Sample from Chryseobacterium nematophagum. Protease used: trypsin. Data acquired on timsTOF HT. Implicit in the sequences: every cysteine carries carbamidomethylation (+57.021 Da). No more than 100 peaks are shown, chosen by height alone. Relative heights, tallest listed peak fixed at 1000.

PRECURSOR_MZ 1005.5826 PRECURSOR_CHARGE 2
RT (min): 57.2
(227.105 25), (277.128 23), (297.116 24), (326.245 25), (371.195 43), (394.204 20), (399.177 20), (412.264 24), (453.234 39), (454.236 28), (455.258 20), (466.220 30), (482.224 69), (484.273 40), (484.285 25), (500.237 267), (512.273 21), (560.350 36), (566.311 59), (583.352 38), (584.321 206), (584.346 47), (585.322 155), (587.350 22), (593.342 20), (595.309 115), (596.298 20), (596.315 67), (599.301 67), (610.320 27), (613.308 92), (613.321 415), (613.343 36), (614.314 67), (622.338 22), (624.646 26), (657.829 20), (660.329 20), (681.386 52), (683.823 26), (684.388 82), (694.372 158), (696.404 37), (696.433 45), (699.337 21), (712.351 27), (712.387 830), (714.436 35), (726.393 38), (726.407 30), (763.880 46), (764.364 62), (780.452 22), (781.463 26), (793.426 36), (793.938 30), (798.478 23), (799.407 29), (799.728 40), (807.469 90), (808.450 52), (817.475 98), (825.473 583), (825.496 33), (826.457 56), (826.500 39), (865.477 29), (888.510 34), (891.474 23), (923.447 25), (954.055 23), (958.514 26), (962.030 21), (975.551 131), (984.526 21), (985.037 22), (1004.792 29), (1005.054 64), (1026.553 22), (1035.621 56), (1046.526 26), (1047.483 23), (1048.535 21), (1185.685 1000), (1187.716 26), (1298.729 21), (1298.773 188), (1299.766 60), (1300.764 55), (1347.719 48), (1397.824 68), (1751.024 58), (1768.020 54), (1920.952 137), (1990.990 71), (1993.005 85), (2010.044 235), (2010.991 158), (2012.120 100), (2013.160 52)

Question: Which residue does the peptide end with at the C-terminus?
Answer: Residue: lysine (K).

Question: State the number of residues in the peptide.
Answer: Residues: 19.

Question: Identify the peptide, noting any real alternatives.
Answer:
1) ELQEIVLPISAGSIQLATK (very high)

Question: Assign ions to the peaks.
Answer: 1185.685 y12; 712.387 b6; 825.473 b7; 613.321 b5; 500.237 b4; 1298.773 y13; 694.372 b6-H2O; 585.322 a5; 975.551 y10; 595.309 b5-H2O; 817.475 y8; 807.469 b7-H2O; 482.224 b4-H2O; 1397.824 y14; 596.315 b5-H2O 13C; 1299.766 y13 13C; 1751.024 y17-NH3; 1035.621 b9; 1300.764 y13 13C2; 1768.020 y17; 808.450 b7-NH3; 584.346 y12-H2O(2+); 371.195 b3; 560.350 y5; 888.510 y9; 958.514 y10-NH3; 326.245 IVL internal; 593.342 y12(2+); 596.298 b5-NH3

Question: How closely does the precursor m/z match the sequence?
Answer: Calculated m/z: 1005.5777; error: +4.9 ppm.

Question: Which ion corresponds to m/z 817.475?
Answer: The peak at m/z 817.475 comes from y8, that is, the last 8 residues (GSIQLATK), charge 1+.

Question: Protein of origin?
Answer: prolyl oligopeptidase (D1632_05780, A0A3M7LAU3), residues 386 to 404.

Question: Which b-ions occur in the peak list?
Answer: b3, b4, b5, b6, b7 and b9.